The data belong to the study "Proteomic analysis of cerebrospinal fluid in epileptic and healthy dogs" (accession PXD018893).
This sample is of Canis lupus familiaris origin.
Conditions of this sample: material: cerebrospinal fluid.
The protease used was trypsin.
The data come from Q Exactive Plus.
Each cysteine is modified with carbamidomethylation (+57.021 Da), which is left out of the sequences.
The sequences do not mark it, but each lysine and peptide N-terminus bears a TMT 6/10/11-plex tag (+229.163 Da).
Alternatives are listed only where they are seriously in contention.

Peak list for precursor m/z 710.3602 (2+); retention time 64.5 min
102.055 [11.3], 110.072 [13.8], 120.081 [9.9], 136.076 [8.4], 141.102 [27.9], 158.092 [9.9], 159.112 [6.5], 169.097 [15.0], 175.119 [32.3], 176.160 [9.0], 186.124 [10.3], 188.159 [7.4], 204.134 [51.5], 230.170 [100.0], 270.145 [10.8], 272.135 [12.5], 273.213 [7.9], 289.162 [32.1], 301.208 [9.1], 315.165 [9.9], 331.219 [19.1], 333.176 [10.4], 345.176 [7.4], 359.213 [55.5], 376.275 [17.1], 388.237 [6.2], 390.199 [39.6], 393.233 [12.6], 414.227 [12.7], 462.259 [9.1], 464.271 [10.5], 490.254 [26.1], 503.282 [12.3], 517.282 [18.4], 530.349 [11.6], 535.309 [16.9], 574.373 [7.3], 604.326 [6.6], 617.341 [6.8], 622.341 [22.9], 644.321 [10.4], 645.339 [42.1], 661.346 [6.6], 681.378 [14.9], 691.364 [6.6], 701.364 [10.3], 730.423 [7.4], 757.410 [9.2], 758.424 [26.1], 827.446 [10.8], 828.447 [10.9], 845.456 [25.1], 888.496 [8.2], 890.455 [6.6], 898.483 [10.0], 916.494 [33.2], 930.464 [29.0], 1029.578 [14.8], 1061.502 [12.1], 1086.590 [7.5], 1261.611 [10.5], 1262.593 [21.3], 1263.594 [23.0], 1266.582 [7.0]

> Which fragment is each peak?
102.06 [imm. E] | 158.09 [y1-NH3] | 175.12 [y1] | 230.17 [intact tag] | 272.14 [y2-NH3] | 289.16 [y2] | 331.22 [a1] | 359.21 [b1] | 462.26 [a2] | 490.25 [b2] | 757.41 [b5] | 828.45 [b6] | 930.46 [y9] | 1061.50 [y10]

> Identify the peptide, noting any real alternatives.
1) EMPGLASSENR [99%]

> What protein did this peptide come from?
Trans-golgi network protein 2 (TGOLN2, A0A8P0PFT0), residues 383 to 393 (shared; other genes: 3).

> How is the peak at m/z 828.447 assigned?
At m/z 828.447: b6, corresponding to the first 6 residues (EMPGLA), charge 1+.

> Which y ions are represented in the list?
y1, y2, y9 and y10.